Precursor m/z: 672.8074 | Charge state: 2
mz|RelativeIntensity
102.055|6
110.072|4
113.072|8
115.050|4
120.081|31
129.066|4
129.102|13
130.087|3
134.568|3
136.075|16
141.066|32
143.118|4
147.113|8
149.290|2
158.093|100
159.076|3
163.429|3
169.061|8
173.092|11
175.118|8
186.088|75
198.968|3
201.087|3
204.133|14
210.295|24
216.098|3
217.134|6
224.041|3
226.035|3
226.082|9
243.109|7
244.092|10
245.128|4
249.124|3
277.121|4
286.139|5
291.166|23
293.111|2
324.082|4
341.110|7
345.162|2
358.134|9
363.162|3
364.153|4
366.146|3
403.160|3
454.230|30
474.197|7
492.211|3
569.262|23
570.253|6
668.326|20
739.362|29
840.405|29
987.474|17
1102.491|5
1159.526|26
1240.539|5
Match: NAGDFTAVDYSGK (almost certain)
Modified residues: none; Calculated mass: 1343.5994 Da; Error: +0.7 ppm; Share of listed intensity explained: 76%; Cleavages seen: 11 of 12; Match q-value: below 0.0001; Measured neutral mass: 1343.600 Da; Order not fixed by the main ion series: N1-A2
Peak annotations:
  147.11 y1
  204.13 y2
  291.17 y3
  454.23 y4
  569.26 y5
  668.33 y6
  739.36 y7
  840.41 y8
  987.47 y9
  1102.49 y10
  1159.53 y11
  186.09 b2
  243.11 b3
  358.13 b4
  129.10 y1-H2O
  130.09 y1-NH3
  169.06 b2-NH3
  226.08 b3-NH3
  341.11 b4-NH3
  158.09 a2
  129.07 int(AG)
  173.09 int(TA)
  244.09 int(AGD)
  249.12 int(FT)
  286.14 int(AVD)
  120.08 imm. F
  136.08 imm. Y

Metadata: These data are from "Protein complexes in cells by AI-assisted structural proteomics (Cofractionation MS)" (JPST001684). The material is from Bacillus subtilis subsp. subtilis str. 168. The sample: strain: 168. Digestion of the proteins employed trypsin. Spectrometer: Q Exactive.